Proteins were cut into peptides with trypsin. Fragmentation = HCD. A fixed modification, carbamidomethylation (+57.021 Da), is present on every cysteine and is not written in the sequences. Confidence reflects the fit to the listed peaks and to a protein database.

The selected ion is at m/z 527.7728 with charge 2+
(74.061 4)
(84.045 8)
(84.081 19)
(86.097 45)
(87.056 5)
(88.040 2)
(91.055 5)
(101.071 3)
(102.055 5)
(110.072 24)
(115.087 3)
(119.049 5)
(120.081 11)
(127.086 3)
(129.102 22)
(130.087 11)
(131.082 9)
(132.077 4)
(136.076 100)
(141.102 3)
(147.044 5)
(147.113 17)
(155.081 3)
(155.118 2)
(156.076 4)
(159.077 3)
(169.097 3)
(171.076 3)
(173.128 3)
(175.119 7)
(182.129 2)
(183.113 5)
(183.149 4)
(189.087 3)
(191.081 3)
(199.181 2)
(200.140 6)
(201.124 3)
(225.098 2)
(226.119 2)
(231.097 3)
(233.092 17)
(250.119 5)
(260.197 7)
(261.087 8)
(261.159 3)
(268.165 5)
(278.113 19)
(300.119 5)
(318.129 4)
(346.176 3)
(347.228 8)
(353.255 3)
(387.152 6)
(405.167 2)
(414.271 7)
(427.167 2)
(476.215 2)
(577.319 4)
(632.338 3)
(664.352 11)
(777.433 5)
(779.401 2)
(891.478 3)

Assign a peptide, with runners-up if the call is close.
YNISTESIK
Confidence: almost certain
Alternatives: none in contention

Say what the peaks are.
74.061 immonium T
84.045 immonium E-H2O
84.081 immonium K-NH3
86.097 immonium L/I
87.056 immonium N
102.055 immonium E
129.102 y1-H2O
130.087 y1-NH3
136.076 immonium Y
147.113 y1
171.076 int(ST-H2O)
173.128 int(IS-CO)
183.113 int(IS-H2O)
189.087 int(ST)
201.124 int(IS)
231.097 int(TE)
250.119 a2
260.197 y2
261.087 b2-NH3
278.113 b2
300.119 int(STE-H2O)
318.129 int(STE)
347.228 y3
577.319 y5
664.352 y6
777.433 y7
891.478 y8

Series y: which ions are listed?
y1, y2, y3, y5, y6, y7 and y8.